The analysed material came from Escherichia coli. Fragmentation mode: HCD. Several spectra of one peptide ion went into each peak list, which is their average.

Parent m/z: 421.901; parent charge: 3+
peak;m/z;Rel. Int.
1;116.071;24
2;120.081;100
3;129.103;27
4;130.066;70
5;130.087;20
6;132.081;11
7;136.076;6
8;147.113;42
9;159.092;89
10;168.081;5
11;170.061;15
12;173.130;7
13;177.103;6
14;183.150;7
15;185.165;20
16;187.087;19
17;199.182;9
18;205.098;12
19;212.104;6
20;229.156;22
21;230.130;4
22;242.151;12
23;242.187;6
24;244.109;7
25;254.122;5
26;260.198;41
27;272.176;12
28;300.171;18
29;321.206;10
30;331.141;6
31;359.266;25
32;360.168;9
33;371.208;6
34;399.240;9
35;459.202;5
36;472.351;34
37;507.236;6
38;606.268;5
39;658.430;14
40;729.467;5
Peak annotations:
y1 +K 147.113
y2 +L 260.198
y3 +V 359.266
y4 +L 472.351
y5 +W 658.430
y6 +A 729.467
b2 +FG 205.098
b6 606.268
y1-H2O 129.103
y1-NH3 130.087
y2-H2O 242.187
y5-NH3²⁺ 321.206
b2-H2O 187.087
b4-H2O 331.141
a2 177.103
internal GW 244.109
internal WL-CO 272.176
internal WL 300.171
internal AWL 371.208
internal WLV 399.240
Imm-F 120.081
Imm-W 159.092
Candidate peptides:
* FGSGWAWLVLK, secure
Modified residues: none | Formula: C64H90N14O13 | Calculated monoisotopic mass: 1262.6812 Da